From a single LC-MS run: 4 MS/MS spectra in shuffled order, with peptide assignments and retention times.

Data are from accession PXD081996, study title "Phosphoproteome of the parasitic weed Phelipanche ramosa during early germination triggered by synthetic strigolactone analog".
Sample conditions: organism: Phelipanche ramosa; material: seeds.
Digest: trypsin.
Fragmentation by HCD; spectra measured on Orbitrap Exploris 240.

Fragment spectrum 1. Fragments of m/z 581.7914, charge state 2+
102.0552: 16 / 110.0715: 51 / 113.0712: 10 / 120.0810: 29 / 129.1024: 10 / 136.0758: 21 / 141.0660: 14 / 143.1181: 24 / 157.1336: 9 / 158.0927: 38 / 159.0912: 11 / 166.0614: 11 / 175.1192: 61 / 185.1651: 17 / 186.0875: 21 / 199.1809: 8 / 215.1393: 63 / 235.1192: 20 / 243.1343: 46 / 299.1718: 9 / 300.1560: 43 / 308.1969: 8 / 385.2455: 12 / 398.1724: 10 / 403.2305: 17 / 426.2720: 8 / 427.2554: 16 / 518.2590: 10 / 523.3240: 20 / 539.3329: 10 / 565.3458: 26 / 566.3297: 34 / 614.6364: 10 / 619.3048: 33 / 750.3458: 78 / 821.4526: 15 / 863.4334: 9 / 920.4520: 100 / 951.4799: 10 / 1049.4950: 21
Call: LEGIMTDIDR, 99%
Annotated peaks:
102.0552,imm E
158.0927,y1-NH3
175.1192,y1
215.1393,a2
243.1343,b2
300.1560,b3
403.2305,y3
518.2590,y4
619.3048,y5
750.3458,y6
863.4334,y7
920.4520,y8
1049.4950,y9
RT: 89.4 min

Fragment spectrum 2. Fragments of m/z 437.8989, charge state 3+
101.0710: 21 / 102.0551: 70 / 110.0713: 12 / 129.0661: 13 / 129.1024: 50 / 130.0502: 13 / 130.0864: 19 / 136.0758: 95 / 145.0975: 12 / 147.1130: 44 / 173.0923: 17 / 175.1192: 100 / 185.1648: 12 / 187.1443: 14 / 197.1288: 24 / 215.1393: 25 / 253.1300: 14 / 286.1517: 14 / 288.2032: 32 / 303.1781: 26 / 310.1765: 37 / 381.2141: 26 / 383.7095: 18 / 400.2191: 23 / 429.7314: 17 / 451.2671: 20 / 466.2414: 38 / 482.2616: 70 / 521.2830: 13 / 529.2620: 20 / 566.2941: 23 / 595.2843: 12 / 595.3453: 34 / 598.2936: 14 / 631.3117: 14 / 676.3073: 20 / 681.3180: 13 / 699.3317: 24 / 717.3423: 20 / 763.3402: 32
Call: KEAAESTLTAYK, 99%
Annotated peaks:
102.0551,imm E
129.1024,y1-H2O
130.0864,y1-NH3
136.0758,imm Y
145.0975,int TA-CO
147.1130,y1
173.0923,int TA
187.1443,int TL-CO
197.1288,int TL-H2O
215.1393,int TL
310.1765,y2
381.2141,y3
400.2191,b4
466.2414,b9^2+
482.2616,y4
529.2620,b5
595.3453,y5
699.3317,b7-H2O
717.3423,b7
RT: 43.3 min

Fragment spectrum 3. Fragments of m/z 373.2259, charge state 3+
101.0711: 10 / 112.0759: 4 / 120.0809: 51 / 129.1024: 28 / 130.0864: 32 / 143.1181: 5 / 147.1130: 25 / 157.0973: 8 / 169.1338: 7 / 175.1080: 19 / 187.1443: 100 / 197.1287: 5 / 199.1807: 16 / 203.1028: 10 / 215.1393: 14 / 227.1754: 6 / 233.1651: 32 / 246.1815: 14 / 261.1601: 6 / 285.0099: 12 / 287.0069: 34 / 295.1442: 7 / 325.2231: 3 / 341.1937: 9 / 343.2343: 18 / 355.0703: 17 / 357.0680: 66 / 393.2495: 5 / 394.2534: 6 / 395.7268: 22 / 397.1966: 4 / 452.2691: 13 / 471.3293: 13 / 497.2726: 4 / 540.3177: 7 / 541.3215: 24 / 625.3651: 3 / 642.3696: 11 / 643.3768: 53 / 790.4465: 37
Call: TLLFGDKPVK, 99%
Annotated peaks:
120.0809,imm F
129.1024,y1-H2O
130.0864,y1-NH3
147.1130,y1
187.1443,a2
197.1287,b2-H2O
199.1807,int LL-CO
215.1393,b2
227.1754,int LL
233.1651,int LF-CO
246.1815,y2
261.1601,int LF
325.2231,y3-H2O
343.2343,y3
395.7268,y7^2+
452.2691,y8^2+
471.3293,y4
625.3651,y6-H2O
643.3768,y6
790.4465,y7
RT: 64.3 min

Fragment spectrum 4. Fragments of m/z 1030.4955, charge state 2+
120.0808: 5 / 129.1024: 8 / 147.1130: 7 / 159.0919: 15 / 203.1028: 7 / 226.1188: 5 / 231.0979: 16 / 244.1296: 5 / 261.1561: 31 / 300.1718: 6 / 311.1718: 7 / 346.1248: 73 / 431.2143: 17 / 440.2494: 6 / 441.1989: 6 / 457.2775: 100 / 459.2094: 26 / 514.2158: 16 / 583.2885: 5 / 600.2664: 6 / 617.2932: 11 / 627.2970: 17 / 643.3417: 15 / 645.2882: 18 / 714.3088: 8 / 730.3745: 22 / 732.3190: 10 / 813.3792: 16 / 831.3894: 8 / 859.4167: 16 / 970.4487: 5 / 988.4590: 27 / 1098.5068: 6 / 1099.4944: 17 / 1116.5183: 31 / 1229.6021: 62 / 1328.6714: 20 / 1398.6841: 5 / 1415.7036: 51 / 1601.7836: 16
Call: TEDLWSVLQEESGEPVNK, 99%
Annotated peaks:
129.1024,y1-H2O
147.1130,y1
159.0919,imm W
203.1028,a2
231.0979,b2
244.1296,y2-NH3
261.1561,y2
300.1718,int LW
311.1718,int PVN
346.1248,b3
431.2143,a4
440.2494,y4-NH3
441.1989,b4-H2O
457.2775,y4
459.2094,b4
617.2932,a5
643.3417,y6
645.2882,b5
714.3088,b6-H2O
730.3745,y7
732.3190,b6
813.3792,b7-H2O
831.3894,b7
859.4167,y8
970.4487,y9-H2O
988.4590,y9
1098.5068,y10-H2O
1099.4944,y10-NH3
1116.5183,y10
1229.6021,y11
1328.6714,y12
1398.6841,y13-NH3
1415.7036,y13
1601.7836,y14
RT: 118.3 min